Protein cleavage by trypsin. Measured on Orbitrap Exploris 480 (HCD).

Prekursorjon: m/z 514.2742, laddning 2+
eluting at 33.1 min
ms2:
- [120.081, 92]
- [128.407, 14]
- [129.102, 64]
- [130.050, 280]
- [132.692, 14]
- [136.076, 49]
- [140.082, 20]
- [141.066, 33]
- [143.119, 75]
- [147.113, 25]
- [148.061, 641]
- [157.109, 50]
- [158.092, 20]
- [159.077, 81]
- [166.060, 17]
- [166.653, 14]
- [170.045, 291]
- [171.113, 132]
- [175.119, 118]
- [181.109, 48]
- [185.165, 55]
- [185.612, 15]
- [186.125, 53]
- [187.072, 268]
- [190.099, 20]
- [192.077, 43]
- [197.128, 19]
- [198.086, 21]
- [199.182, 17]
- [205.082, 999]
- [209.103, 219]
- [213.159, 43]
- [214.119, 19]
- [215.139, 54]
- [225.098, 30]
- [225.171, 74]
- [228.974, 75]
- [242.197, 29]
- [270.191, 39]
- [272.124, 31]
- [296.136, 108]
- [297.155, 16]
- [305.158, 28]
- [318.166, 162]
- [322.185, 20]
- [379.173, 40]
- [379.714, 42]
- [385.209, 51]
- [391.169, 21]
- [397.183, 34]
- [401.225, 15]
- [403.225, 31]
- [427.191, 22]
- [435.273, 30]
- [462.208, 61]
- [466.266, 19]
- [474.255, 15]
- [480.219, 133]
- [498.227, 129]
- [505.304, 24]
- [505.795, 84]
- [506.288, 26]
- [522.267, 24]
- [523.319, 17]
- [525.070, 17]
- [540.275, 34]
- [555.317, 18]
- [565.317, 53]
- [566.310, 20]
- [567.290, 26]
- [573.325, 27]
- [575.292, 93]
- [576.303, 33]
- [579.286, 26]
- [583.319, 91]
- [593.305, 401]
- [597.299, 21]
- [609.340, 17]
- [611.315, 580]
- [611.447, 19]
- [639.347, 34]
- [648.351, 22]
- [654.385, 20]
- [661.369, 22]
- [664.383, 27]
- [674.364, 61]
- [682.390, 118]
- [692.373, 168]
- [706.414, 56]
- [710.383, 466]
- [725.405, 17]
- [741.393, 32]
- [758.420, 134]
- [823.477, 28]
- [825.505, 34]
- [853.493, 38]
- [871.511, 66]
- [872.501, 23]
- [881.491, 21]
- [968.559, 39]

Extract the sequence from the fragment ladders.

The precursor m/z of 514.2742 at charge 2+ translates to a neutral mass of 1026.534 Da.

Series: y; read from: C-terminus; start: water plus a proton (19.018):
y1 148.061: +129.043 = E
y2 205.082: +57.021 = G
y3 318.166: +113.084 = L/I
From the final y ion to the whole peptide (MH+): 709.38 = an open gap

Reading the b ions from the N-terminus, with a proton (1.007) as the start:
b2 209.103: +208.096 = a gap, perhaps A + H
b3 296.136: +87.033 = S
b4 397.183: +101.047 = T
b5 498.227: +101.044 = T
b6 611.315: +113.088 = L/I
b7 710.383: +99.068 = V
The gap from the last b ion to the whole peptide (MH+, less water) is 299.15, which corresponds to a gap, perhaps L/I + W

That gives {208.096}STTLVLGE; these steps do not settle the rest. L stands for leucine or isoleucine, which have the same mass.

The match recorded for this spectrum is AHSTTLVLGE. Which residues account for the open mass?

208.096 Da is AH, whose residues add up to 208.096.
Its calculated mass is 1026.535 Da, and the precursor gives 1026.534.

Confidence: near certain
Annotated peaks: 130.050 (y1-H2O+); 143.119 (int LG-CO); 148.061 (y1+); 171.113 (int LG); 181.109 (a2+); 185.165 (int LV-CO); 187.072 (y2-H2O+); 197.128 (int TL-H2O); 205.082 (y2+); 209.103 (b2+); 213.159 (int LV); 215.139 (int TL); 225.098 (int HS); 296.136 (b3+); 297.155 (b6-H2O++); 318.166 (y3+); 379.173 (b4-H2O+); 397.183 (b4+); 427.191 (int HSTT); 480.219 (b5-H2O+); 498.227 (b5+); 583.319 (a6+); 593.305 (b6-H2O+); 611.315 (b6+); 682.390 (a7+); 692.373 (b7-H2O+); 710.383 (b7+)
Probable second peptide in the scan: RLPPEIFR, 2+, precursor 514.30. Ions: 175.119 (y1+); 270.191 (b2+); 322.185 (y2+); 435.273 (y3+); 661.369 (y5+); 758.420 (y6+); 853.493 (b7+)